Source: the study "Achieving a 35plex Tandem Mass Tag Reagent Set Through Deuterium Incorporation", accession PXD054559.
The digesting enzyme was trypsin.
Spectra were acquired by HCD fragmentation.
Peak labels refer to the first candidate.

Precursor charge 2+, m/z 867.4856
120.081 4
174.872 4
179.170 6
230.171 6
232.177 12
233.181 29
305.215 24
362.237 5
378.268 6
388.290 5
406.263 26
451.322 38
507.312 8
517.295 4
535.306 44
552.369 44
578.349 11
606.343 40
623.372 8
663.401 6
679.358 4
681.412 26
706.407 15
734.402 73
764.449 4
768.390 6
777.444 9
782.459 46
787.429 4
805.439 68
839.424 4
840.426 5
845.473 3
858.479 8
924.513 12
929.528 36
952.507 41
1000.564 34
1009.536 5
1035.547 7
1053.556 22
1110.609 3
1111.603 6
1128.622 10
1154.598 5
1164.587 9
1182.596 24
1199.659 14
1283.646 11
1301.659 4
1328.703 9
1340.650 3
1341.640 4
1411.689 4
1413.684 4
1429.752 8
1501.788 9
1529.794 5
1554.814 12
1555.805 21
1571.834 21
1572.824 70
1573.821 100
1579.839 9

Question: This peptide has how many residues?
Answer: Residue count: 10.

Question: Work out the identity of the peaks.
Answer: 734.402 -> b_4, 805.439 -> b_5, 782.459 -> y_4, 535.306 -> b_2, 552.369 -> y_2, 952.507 -> b_6, 606.343 -> b_3, 451.322 -> y_1, 929.528 -> y_5, 1000.564 -> y_6, 406.263 -> b_1, 681.412 -> y_3, 1182.596 -> b_8, 305.215 -> whole tag, 1053.556 -> b_7, 706.407 -> a_4, 1199.659 -> y_8, 924.513 -> a_6, 1283.646 -> b_9, 578.349 -> a_3, 1128.622 -> y_7, 1328.703 -> y_9, 1164.587 -> b_8-H2O, 777.444 -> a_5, 507.312 -> a_2, 858.479 -> prec-H2O(2+), 1035.547 -> b_7-H2O, 663.401 -> y_3-H2O, 378.268 -> a_1, 1111.603 -> y_7-NH3, 1154.598 -> a_8, 120.081 -> imm F, 517.295 -> b_2-H2O, 787.429 -> b_5-H2O, 764.449 -> y_4-H2O, 1110.609 -> y_7-H2O

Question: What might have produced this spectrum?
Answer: [TMTpro]-TEAQAFTETK[TMTpro]
Conf.: secure, 99%

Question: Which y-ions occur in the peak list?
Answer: y1, y2, y3, y4, y5, y6, y7, y8 and y9.

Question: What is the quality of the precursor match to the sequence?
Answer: The computed m/z is 867.4819; the error is therefore +4.3 ppm.